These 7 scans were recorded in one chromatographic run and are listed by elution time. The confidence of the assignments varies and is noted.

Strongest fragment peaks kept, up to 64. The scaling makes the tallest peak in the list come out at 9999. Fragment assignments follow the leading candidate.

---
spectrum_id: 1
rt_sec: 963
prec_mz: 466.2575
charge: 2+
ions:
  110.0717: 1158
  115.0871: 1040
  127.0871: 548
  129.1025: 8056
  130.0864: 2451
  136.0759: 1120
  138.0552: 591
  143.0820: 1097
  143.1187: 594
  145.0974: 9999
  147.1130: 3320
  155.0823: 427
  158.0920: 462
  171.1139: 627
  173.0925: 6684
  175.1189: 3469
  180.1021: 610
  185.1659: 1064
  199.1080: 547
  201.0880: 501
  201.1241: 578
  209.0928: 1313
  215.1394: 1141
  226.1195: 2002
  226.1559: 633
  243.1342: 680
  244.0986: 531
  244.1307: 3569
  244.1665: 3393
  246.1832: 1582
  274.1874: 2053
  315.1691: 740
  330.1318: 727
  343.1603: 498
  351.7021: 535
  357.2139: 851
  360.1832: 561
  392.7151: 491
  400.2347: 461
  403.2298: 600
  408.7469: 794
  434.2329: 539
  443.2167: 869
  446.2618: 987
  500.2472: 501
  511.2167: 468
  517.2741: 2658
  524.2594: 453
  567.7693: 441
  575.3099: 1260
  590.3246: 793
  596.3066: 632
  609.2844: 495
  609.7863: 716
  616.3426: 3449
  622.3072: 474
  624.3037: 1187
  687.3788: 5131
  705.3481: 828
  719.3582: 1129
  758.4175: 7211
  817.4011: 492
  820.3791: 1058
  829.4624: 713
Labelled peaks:
115.0871 → internal AA-CO
143.0820 → internal AA
143.1187 → internal AV-CO
145.0974 → a2
155.0823 → b2-H2O
158.0920 → y1-NH3
171.1139 → internal AV
173.0925 → b2
175.1189 → y1
226.1195 → b3-H2O
244.1307 → b3
274.1874 → y2
315.1691 → b4
343.1603 → internal VNE
403.2298 → y3
500.2472 → y4-NH3
517.2741 → y4
616.3426 → y5
687.3788 → y6
758.4175 → y7
829.4624 → y8
Match: TAAAVNEVR at M+1
Confidence: near certain

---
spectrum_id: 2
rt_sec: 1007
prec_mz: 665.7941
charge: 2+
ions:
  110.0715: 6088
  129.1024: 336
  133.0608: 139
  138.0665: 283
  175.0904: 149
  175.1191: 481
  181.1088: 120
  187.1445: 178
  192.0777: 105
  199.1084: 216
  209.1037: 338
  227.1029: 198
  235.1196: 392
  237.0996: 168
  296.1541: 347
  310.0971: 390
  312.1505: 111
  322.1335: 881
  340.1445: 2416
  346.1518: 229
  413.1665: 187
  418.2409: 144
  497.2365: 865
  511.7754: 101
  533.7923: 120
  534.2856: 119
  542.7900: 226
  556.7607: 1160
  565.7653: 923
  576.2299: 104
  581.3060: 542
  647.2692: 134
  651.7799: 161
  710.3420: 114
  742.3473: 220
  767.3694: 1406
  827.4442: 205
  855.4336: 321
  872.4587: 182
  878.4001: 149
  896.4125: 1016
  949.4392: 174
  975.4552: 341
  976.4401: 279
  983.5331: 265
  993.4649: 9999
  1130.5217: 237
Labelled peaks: none made
Match: not identified

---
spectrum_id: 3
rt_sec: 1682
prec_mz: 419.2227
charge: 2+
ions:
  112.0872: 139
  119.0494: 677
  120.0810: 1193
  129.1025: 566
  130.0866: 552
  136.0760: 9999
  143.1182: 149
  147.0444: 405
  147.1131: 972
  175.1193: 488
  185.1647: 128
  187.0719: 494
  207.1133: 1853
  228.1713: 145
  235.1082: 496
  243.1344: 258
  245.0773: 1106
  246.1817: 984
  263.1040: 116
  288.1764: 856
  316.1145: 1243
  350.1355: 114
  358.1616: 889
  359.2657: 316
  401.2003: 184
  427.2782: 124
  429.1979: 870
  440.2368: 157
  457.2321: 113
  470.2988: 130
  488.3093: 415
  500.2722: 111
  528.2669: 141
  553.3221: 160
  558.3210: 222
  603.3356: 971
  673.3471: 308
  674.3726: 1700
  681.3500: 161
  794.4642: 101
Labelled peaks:
129.1025 → y1-H2O
130.0866 → y1-NH3
136.0760 → imm Y
147.1131 → y1
187.0719 → internal AD
207.1133 → a2
228.1713 → y2-H2O
235.1082 → b2
243.1344 → internal EL
245.0773 → internal DE
246.1817 → y2
316.1145 → internal ADE
350.1355 → b3
358.1616 → internal DEL
359.2657 → y3
429.1979 → internal ADEL
457.2321 → internal DELV
470.2988 → y4-H2O
488.3093 → y4
603.3356 → y5
674.3726 → y6
Match: YADELVK
Confidence: likely
Runners-up: YADEIVK (long shot)

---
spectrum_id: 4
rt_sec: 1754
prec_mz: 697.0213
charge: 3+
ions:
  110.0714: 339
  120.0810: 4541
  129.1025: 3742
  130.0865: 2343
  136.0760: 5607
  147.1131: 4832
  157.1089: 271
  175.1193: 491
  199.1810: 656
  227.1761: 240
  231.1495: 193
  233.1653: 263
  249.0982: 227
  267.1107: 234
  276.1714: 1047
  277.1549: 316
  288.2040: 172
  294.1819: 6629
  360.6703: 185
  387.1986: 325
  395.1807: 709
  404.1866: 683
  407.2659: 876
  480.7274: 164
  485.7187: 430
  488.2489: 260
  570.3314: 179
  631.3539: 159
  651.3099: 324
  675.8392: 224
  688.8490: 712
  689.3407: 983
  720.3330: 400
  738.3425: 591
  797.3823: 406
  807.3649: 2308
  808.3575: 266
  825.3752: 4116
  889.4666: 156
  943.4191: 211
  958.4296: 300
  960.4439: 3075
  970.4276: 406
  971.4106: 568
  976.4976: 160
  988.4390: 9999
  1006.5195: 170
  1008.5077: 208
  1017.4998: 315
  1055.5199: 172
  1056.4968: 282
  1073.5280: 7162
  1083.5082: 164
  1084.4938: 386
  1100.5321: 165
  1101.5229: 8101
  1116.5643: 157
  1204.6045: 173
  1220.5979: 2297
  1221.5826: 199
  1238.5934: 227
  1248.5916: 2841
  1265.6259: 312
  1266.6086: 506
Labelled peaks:
110.0714 → imm H
136.0760 → imm Y
157.1089 → y1-H2O
175.1193 → y1
199.1810 → a2
227.1761 → b2
631.3539 → y5
688.8490 → y11++
1017.4998 → y8
1116.5643 → y9
Match: LLEYGHM(ox)LVQ(deam)EQDNVKR
Confidence: long shot
Runners-up: LLEYGHM(ox)LVQEQ(deam)DNVKR (long shot)

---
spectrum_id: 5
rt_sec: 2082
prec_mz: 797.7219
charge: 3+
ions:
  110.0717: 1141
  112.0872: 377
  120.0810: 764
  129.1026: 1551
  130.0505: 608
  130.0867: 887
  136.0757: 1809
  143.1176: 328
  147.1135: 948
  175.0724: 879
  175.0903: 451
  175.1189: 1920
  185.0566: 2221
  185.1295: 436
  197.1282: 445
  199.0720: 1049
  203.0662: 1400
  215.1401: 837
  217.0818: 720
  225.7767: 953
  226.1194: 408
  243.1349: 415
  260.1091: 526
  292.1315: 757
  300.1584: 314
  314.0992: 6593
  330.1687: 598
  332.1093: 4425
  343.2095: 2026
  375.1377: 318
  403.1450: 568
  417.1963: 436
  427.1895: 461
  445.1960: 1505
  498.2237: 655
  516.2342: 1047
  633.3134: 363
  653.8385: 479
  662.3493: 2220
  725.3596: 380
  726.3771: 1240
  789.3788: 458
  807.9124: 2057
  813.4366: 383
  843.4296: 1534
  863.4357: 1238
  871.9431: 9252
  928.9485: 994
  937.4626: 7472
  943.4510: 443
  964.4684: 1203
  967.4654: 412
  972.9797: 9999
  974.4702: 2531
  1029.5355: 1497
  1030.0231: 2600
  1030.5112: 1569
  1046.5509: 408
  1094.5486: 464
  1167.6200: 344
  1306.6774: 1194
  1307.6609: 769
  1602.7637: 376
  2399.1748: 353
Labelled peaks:
110.0717 → imm H
112.0872 → imm R-NH3
136.0757 → imm Y
175.0724 → a2
175.1189 → y1
185.0566 → b2-H2O
185.1295 → internal IA
199.0720 → internal SE-H2O
203.0662 → b2
215.1401 → internal EI-CO
217.0818 → internal SE
226.1194 → internal QP
243.1349 → internal EI
260.1091 → internal AMG
292.1315 → internal YQ
314.0992 → b3-H2O
330.1687 → internal SEI
332.1093 → b3
343.2095 → y3
417.1963 → a4
427.1895 → b4-H2O
445.1960 → b4
498.2237 → b5-H2O
516.2342 → b5
653.8385 → y11-NH3++
662.3493 → y11++
726.3771 → y12++
807.9124 → y13++
813.4366 → y7
843.4296 → y14++
863.4357 → y15-NH3++
871.9431 → y15++
928.9485 → y16-NH3++
937.4626 → y16++
964.4684 → y17-NH3++
972.9797 → y17++
1029.5355 → y18++
1046.5509 → y9-NH3
1306.6774 → y11-NH3
Match: DSEIAMGAYQPYHLANREPAR at M+2
Confidence: near certain

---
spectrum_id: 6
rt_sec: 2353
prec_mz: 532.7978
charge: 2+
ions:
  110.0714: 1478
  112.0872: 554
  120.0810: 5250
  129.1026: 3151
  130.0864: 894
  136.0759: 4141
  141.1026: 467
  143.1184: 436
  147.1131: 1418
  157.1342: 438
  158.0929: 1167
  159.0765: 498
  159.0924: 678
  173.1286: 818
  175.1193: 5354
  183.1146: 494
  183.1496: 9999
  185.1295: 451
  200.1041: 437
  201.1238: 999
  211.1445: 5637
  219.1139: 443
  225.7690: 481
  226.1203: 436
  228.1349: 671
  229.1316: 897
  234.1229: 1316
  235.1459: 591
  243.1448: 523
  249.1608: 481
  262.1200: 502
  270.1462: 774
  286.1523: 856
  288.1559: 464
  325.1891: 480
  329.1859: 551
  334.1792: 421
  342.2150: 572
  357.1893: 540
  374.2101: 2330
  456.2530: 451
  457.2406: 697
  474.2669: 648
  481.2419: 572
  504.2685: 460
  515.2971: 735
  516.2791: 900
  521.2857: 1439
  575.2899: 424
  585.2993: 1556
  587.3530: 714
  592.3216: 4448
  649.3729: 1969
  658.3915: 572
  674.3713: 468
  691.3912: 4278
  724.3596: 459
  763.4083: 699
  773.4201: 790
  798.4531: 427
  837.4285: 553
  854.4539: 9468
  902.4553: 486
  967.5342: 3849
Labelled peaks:
112.0872 → imm R-NH3
120.0810 → imm F
136.0759 → imm Y
158.0929 → y1-NH3
175.1193 → y1
183.1496 → a2
200.1041 → internal AQ
211.1445 → b2
219.1139 → internal AF
286.1523 → y2-NH3
334.1792 → internal YVA
357.1893 → y3-NH3
374.2101 → b3
481.2419 → internal YVAF
521.2857 → y4
575.2899 → y5-NH3
592.3216 → y5
674.3713 → y6-NH3
837.4285 → y7-NH3
854.4539 → y7
967.5342 → y8
Match: PLYVAFAQR
Confidence: near certain

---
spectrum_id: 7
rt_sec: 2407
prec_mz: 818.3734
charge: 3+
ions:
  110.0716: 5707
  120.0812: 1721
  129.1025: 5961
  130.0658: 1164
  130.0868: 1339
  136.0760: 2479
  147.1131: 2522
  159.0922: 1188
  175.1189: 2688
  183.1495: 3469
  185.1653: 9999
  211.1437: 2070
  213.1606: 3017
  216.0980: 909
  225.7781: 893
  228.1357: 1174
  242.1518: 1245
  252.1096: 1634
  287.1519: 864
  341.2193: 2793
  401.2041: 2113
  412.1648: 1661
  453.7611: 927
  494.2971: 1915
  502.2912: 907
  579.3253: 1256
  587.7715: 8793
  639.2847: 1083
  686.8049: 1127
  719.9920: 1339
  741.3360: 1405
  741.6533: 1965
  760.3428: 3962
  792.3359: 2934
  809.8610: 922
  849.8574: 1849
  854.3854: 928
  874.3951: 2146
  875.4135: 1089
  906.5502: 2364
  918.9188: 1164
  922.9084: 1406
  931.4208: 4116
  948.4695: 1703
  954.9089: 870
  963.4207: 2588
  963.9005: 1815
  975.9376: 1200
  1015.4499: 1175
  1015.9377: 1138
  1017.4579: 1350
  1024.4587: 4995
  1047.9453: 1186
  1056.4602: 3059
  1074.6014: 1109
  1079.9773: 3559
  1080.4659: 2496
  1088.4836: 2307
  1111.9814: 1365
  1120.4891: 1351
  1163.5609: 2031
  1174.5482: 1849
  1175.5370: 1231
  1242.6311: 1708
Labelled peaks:
110.0716 → imm H
120.0812 → imm F
136.0760 → imm Y
159.0922 → imm W
175.1189 → y1
185.1653 → a2
213.1606 → b2
228.1357 → internal NL
242.1518 → internal IQ
252.1096 → internal HN
341.2193 → b3
587.7715 → y9++
760.3428 → y12-CH4SO++
792.3359 → y12++
849.8574 → y13++
931.4208 → y15-CH4SO++
954.9089 → y15-NH3++
963.4207 → y15++
1024.4587 → y16-CH4SO++
1047.9453 → y16-NH3++
1056.4602 → y16++
1088.4836 → y17-CH4SO++
1111.9814 → y17-NH3++
1120.4891 → y17++
1163.5609 → b9
1174.5482 → y9
Match: VIQWNLDFM(ox)DHNEQGDRYR at M+1
Confidence: very likely

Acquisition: Sampled organism(s): Triticum aestivum. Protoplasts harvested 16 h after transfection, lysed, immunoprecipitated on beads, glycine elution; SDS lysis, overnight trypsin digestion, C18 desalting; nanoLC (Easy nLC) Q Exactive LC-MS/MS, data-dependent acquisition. Experimental condition: material: protoplasts; genotype: transient expression of TaSGT1-GFP; treatment: bait TaSGT1-GFP; time: 16 h after transfection; extract: immunoprecipitation eluate. The proteins were cleaved with trypsin. The peptide ions were fragmented by HCD.